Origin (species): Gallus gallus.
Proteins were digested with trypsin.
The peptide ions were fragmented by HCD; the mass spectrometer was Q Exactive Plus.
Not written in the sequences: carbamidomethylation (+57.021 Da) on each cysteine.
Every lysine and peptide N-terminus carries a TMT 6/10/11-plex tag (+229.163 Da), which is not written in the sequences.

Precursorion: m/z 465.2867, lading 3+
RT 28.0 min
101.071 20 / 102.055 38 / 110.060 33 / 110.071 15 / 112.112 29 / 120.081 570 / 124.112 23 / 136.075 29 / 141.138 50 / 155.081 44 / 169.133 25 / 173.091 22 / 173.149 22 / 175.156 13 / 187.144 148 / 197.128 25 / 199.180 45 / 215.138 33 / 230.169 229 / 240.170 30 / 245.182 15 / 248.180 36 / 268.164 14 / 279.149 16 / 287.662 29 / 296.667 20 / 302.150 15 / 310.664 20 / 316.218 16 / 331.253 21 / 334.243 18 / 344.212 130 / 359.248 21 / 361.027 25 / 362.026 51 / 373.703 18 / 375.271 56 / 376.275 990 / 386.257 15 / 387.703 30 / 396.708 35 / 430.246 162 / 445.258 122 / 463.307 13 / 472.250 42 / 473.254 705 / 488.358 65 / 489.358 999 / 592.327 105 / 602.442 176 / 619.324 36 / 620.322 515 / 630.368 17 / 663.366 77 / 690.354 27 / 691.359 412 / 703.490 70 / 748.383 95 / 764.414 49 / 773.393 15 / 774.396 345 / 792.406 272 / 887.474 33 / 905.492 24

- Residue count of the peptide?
  It contains 8 residues.

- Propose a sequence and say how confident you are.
  NEFATLLK
Est. probability: 0.99

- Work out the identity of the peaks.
  102.055 is imm(E), 120.081 is imm(F), 155.081 is AT-H2O internal, 173.091 is AT internal, 187.144 is TL-CO internal, 197.128 is TL-H2O internal, 215.138 is TL internal, 230.169 is cleaved tag, 245.182 is y(2)^2, 316.218 is a(1), 344.212 is b(1), 359.248 is y(1)-NH3, 376.275 is y(1), 445.258 is a(2), 473.254 is b(2), 489.358 is y(2), 592.327 is a(3), 602.442 is y(3), 620.322 is b(3), 663.366 is a(4), 691.359 is b(4), 703.490 is y(4), 764.414 is a(5), 774.396 is b(5)-H2O, 792.406 is b(5), 887.474 is b(6)-H2O, 905.492 is b(6)

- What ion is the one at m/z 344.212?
  The peak at m/z 344.212 comes from b(1), that is, the first residue (N), charge 1+.

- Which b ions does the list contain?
  b1, b2, b3, b4, b5 and b6.

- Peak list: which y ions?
  y1, y2, y3 and y4.